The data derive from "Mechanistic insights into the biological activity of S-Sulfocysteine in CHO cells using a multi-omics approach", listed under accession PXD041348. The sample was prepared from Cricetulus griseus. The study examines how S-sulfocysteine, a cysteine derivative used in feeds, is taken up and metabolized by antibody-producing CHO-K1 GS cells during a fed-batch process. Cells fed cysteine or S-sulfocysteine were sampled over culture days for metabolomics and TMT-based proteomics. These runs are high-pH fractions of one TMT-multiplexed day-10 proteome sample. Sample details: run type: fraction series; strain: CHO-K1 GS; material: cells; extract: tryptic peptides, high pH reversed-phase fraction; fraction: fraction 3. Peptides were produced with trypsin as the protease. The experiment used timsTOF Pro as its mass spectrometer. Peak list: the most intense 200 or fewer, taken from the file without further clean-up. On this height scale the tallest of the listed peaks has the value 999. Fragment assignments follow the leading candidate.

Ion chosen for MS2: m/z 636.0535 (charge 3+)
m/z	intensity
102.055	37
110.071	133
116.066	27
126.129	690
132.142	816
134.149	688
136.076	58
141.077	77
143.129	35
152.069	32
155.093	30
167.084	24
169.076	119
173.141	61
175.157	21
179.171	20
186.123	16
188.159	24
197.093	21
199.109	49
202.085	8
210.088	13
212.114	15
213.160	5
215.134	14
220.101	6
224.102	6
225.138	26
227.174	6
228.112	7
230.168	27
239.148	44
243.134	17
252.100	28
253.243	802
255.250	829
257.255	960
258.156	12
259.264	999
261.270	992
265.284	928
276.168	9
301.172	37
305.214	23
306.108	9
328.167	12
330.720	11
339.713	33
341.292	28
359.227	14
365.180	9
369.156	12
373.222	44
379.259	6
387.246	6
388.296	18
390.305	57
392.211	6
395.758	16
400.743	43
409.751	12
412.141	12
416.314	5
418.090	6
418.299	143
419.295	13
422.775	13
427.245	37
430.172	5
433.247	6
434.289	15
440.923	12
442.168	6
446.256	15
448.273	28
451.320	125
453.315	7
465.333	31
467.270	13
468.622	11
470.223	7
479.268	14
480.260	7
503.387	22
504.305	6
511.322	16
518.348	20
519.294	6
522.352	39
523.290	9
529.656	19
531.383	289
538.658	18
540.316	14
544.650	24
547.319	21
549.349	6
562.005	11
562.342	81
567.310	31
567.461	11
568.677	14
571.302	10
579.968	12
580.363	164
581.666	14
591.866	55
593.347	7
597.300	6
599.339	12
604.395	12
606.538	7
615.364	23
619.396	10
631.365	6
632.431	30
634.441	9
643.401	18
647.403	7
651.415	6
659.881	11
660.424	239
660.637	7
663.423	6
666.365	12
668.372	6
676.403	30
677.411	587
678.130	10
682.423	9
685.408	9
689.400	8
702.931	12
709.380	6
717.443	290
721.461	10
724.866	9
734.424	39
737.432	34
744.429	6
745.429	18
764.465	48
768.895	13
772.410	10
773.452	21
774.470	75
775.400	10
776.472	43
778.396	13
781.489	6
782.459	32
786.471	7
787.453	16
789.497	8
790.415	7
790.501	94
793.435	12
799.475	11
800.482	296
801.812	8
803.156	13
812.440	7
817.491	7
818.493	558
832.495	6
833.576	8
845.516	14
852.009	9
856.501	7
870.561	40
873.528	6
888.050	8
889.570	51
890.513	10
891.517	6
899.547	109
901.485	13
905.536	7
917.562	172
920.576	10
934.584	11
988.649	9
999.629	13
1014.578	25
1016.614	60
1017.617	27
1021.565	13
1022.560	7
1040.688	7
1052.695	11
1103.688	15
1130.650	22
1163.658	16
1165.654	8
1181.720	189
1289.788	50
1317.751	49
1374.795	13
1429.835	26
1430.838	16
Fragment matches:
y1 +K(+304.21) 451.320
y2 +E 580.363
y3 +P 677.411
y4 +V 776.472
y5 +N 890.513
b1 +(+304.21)-L 418.299
b2 +L 531.383
b3 +E 660.424
b4 +G 717.443
b5 +T 818.493
b6 +V 917.562
b7 +V 1016.614
y1-NH3 434.289
y2-H2O 562.342
y9-NH3++ 615.364
b5-H2O 800.482
b6-H2O 899.547
a1 390.305
a2 503.387
a3 632.431
a5 790.501
a6 889.570
E immonium 102.055
tag ion 305.214
reporter ion 126.129
reporter ion 132.142
reporter ion 134.149
y5 iso1 891.517
b7 iso1 1017.617
Suggested sequence: (+304.21)-LLEGTVVNVPEK(+304.21) (firm)
PTMs: a TMTpro tag on the N-terminus and a TMTpro tag on K12; Calculated monoisotopic mass: 1905.1432 Da; Intensity explained: 40%; Cleavages seen: 11 of 11; Observed mass: 1905.139 Da; Stretches of unproven order: none